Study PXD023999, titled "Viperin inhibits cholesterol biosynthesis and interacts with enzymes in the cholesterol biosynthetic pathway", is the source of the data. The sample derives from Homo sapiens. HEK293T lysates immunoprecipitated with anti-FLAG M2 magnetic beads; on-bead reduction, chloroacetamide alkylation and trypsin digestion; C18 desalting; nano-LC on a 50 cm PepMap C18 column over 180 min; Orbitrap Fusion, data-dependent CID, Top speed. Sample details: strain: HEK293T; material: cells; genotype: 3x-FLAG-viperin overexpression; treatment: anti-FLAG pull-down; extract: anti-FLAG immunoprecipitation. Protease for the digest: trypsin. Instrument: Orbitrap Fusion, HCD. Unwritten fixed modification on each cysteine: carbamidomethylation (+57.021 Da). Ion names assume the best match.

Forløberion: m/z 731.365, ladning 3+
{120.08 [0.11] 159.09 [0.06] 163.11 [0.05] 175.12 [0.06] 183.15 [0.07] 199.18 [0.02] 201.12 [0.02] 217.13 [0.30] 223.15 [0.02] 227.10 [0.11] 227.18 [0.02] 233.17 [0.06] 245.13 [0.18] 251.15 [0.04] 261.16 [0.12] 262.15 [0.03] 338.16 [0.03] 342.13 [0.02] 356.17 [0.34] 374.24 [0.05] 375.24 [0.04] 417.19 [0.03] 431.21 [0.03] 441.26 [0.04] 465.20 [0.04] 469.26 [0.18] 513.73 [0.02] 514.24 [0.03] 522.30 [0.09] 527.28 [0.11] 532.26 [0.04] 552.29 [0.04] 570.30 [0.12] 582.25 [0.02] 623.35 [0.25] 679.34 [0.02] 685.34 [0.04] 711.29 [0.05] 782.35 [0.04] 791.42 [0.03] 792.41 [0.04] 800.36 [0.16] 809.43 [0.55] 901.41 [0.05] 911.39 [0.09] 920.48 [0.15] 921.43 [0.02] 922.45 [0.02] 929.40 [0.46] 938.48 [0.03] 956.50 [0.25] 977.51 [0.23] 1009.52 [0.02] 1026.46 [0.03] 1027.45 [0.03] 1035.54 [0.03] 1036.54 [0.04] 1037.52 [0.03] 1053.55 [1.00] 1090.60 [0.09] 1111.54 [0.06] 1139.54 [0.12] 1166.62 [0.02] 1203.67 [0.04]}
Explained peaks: 175.12 (y_1) | 262.15 (y_2) | 375.24 (y_3) | 522.30 (y_4) | 623.35 (y_5) | 809.43 (y_6) | 956.50 (y_7) | 1053.55 (y_8) | 527.28 (y_8(2+)) | 1166.62 (y_9) | 356.17 (b_3) | 469.26 (b_4) | 570.30 (b_5) | 685.34 (b_6) | 800.36 (b_7) | 929.40 (b_8) | 465.20 (b_8(2+)) | 1026.46 (b_9) | 513.73 (b_9(2+)) | 1139.54 (b_10) | 245.13 (y_2-17) | 791.42 (y_6-18) | 792.41 (y_6-17) | 938.48 (y_7-18) | 1035.54 (y_8-18) | 1036.54 (y_8-17) | 338.16 (b_3-18) | 552.29 (b_5-18) | 782.35 (b_7-18) | 911.39 (b_8-18) | 441.26 (a_4) | 901.41 (a_8) | 1111.54 (a_10) | 201.12 (internal-LS) | 227.10 (internal-EP) | 233.17 (internal-FL-28) | 251.15 (internal-HI) | 261.16 (internal-FL) | 342.13 (internal-DEP) | 431.21 (internal-PFW) | 532.26 (internal-PFWT) | 120.08 (imm. F) | 159.09 (imm. W)
Top hit: AFHITN[Deamidated]DEPIPFWTFLSR (99%)
Mods: deamidation on N6
Formula: C105H146N24O28
Intensity explained: 80%
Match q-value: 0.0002
Protein: Sterol-4-alpha-carboxylate 3-dehydrogenase, decarboxylating (NSDHL, Q15738)
Neutral mass: 2191.073 Da
Order not shown by the fragments: A1-H3